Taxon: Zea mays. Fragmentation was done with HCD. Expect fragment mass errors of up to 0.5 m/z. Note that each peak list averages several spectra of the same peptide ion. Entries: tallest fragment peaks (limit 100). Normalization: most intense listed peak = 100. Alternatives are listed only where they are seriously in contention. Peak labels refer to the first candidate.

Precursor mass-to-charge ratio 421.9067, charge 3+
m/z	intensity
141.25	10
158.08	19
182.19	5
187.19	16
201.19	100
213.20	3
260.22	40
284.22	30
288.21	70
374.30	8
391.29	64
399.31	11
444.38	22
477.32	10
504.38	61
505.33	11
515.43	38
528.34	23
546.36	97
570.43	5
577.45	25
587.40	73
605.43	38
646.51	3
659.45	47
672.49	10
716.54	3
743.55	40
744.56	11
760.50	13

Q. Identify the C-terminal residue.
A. Arginine [R].

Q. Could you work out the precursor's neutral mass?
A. The expression (m/z − 1.00728) × 3 evaluates to 1262.698 Da.

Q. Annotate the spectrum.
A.
* 288.21 = y(2) +LR
* 546.36 = y(4) +EE
* 659.45 = y(5) +L
* 760.50 = y(6) +T
* 391.29 = b(3) +RAY
* 504.38 = b(4) +L
* 605.43 = b(5) +T
* 158.08 = y(1)-NH3
* 399.31 = y(3)-H2O
* 528.34 = y(4)-H2O
* 374.30 = b(3)-NH3
* 187.19 = b(3)-H2O++
* 587.40 = b(5)-H2O
* 577.45 = a(5)
* 505.33 = b(4) 13C

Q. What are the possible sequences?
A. RAYLTLEELR
Probability correct: 99%
Also possible: none

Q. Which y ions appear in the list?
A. y2, y4, y5 and y6.

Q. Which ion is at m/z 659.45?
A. Assignment for m/z 659.45: y(5), i.e. the last 5 residues (LEELR), charge 1+.